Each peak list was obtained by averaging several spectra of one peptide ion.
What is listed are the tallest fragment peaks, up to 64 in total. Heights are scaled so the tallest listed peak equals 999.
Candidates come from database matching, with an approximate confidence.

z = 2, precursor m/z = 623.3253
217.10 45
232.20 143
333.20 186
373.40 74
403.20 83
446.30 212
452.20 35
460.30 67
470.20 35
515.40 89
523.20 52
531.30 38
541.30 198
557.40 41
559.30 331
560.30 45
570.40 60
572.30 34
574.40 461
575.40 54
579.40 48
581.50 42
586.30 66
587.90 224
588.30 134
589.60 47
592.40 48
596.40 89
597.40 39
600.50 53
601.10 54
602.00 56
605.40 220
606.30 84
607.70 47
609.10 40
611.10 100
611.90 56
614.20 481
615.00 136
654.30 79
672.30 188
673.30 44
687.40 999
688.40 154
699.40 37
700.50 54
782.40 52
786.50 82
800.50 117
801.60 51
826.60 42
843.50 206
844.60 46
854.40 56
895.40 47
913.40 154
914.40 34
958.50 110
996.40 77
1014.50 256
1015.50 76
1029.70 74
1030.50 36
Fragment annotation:
- 217.10: b2
- 232.20: y2
- 333.20: y3
- 403.20: b4
- 446.30: y4
- 460.30: b5
- 515.40: y10++
- 531.30: a6
- 541.30: b6-H2O
- 557.40: y5-NH3
- 559.30: b6
- 560.30: b6 isotope
- 574.40: y5
- 575.40: y5 isotope
- 614.20: p-H2O++
- 654.30: b7-H2O
- 672.30: b7
- 673.30: b7 isotope
- 687.40: y6
- 688.40: y6 isotope
- 782.40: b8-H2O
- 786.50: y7
- 800.50: b8
- 801.60: b8 isotope
- 843.50: y8
- 844.60: y8 isotope
- 895.40: b9-H2O
- 913.40: b9
- 914.40: b9 isotope
- 958.50: y9
- 1014.50: b10
- 1015.50: b10 isotope
- 1029.70: y10
- 1030.50: y10 isotope
Assignment: TDADGVIQITGR - 99%
Mods: none | Molecular formula: C51H88N16O20 | Calculated monoisotopic mass: 1244.6361 Da | Intensity explained: 71% | Species: Schizosaccharomyces pombe | Stretches of unproven order: T1-D2, G11-R12

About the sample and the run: Origin (species): Schizosaccharomyces pombe. For these spectra the fragmentation method was CID. Fragment m/z values are accurate only to about 0.5.